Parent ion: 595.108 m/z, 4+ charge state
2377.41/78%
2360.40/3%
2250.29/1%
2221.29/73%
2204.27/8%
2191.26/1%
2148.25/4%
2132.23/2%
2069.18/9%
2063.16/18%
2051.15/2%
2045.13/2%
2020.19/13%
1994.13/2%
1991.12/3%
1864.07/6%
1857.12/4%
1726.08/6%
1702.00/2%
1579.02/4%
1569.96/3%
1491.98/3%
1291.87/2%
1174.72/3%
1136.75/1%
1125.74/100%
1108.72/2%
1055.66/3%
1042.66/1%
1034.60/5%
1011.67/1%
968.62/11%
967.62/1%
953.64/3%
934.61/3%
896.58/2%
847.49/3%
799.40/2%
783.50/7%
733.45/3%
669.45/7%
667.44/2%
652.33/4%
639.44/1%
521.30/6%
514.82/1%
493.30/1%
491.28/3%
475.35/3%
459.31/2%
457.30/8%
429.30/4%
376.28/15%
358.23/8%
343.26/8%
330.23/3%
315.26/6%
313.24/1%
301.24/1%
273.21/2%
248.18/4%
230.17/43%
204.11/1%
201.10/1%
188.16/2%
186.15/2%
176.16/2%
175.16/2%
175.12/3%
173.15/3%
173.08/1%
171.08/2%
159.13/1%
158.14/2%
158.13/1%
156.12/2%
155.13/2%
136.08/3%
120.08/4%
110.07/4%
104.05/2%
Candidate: (tmt)-QYMFSSLK(tmt)NSK(tmt)K(tmt), probability 90%
Explained intensity: 35%; Species: Homo sapiens; Measured neutral mass: 2376.403 Da
Annotation:
  104.05 M immonium
  120.08 F immonium
  136.08 Y immonium
  230.17 cleaved tag
  330.23 a1
  358.23 b1
  376.28 y1
  493.30 a2
  521.30 b2
  652.33 b3
  799.40 b4
  934.61 y4
  1291.87 y5
  1491.98 y7
  1579.02 y8
  1726.08 y9
  1857.12 y10
  2020.19 y11
  2377.41 precursor

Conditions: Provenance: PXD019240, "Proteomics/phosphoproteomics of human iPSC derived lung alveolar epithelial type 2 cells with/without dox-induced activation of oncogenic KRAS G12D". Sample source (organism): Homo sapiens. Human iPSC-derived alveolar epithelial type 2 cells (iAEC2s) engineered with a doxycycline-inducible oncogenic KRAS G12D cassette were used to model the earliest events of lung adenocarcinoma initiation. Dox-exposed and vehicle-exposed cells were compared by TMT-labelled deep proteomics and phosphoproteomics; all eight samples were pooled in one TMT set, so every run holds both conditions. Experimental condition: strain: iPSC line with NKX2-1 GFP and SFTPC tdTomato reporters; material: iPSC-derived alveolar epithelial type 2 cells; genotype: doxycycline-inducible KRAS G12D in AAVS1; extract: whole proteome; tmt mix: doxycycline vs vehicle. Proteins were proteolysed with trypsin. The instrument was Q Exactive HF-X. Multiply charged fragments may be listed at their singly charged m/z, since the data were charge-deconvoluted.